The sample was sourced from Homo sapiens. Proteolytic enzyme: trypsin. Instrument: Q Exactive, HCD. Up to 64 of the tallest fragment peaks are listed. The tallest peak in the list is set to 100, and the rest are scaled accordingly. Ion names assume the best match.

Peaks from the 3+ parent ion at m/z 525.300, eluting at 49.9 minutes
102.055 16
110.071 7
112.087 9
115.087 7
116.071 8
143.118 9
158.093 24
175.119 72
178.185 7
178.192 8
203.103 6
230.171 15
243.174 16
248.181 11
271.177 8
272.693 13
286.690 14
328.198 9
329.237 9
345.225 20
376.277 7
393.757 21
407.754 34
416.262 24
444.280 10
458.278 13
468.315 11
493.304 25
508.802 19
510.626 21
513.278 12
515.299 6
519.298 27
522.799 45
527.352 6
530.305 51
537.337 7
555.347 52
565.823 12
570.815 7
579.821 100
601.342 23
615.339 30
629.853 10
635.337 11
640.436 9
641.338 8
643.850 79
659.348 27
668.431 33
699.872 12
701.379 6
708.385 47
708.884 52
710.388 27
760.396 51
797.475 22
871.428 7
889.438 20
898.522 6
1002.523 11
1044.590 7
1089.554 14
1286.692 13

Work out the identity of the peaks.
| m/z | ion |
|---|---|
| 175.119 | y1 |
| 345.225 | y3 |
| 416.262 | y4 |
| 530.305 | y5 |
| 659.348 | y6 |
| 760.396 | y7 |
| 889.438 | y8 |
| 1002.523 | y9 |
| 1089.554 | y10 |
| 329.237 | b1 |
| 243.174 | b2(2+) |
| 286.690 | b3(2+) |
| 407.754 | b5(2+) |
| 458.278 | b6(2+) |
| 1044.590 | b7 |
| 522.799 | b7(2+) |
| 579.821 | b8(2+) |
| 615.339 | b9(2+) |
| 1286.692 | b10 |
| 643.850 | b10(2+) |
| 158.093 | y1-NH3 |
| 271.177 | y2-NH3 |
| 328.198 | y3-NH3 |
| 513.278 | y5-NH3 |
| 641.338 | y6-H2O |
| 871.428 | y8-H2O |
| 468.315 | b2-NH3 |
| 555.347 | b3-NH3 |
| 668.431 | b4-NH3 |
| 797.475 | b5-NH3 |
| 898.522 | b6-NH3 |
| 570.815 | b8-H2O(2+) |
| 635.337 | b10-NH3(2+) |
| 519.298 | parent-H2O(3+) |
| 102.055 | imm E |
| 112.087 | imm R-NH3 |
| 230.171 | cleaved tag |

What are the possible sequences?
{"(+229.16)-VRSLETENAGLR": "firm, 99%"}